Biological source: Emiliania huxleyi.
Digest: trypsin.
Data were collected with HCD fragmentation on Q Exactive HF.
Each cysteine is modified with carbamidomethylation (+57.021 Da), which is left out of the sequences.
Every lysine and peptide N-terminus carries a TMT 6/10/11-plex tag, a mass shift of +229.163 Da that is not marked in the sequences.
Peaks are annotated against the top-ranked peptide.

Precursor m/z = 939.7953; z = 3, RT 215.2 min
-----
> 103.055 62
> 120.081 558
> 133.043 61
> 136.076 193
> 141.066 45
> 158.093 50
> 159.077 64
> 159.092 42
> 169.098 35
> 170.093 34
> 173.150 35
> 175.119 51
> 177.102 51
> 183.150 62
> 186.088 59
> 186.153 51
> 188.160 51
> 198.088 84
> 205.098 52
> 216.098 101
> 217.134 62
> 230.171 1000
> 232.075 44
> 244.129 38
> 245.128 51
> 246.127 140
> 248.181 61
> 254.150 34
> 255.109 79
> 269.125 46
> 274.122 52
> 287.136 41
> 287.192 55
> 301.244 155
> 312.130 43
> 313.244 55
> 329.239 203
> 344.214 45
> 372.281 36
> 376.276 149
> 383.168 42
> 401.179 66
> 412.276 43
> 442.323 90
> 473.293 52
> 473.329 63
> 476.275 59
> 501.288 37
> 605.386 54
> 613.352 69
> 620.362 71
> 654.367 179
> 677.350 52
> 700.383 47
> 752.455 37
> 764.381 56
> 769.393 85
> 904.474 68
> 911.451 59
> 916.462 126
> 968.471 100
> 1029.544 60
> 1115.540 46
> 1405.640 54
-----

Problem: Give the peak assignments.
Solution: {"654.367": "y3", "769.393": "y4", "916.462": "y5", "1029.544": "y6", "329.239": "b1", "476.275": "b2", "677.350": "b4", "764.381": "b5", "911.451": "b6", "968.471": "b7", "1115.540": "b8", "412.276": "b2-CH4SO", "613.352": "b4-CH4SO", "700.383": "b5-CH4SO", "904.474": "b7-CH4SO", "301.244": "a1", "198.088": "GGT-H2O internal", "216.098": "GGT internal", "269.125": "TNA-H2O internal", "287.136": "TNA internal", "620.362": "FDK internal", "120.081": "immonium F", "133.043": "immonium C(cam)", "136.076": "immonium Y", "230.171": "tag ion"}

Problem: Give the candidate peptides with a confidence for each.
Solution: VM(ox)SNSFGFGGTNACLIFDKYD
Posterior probability: 0.99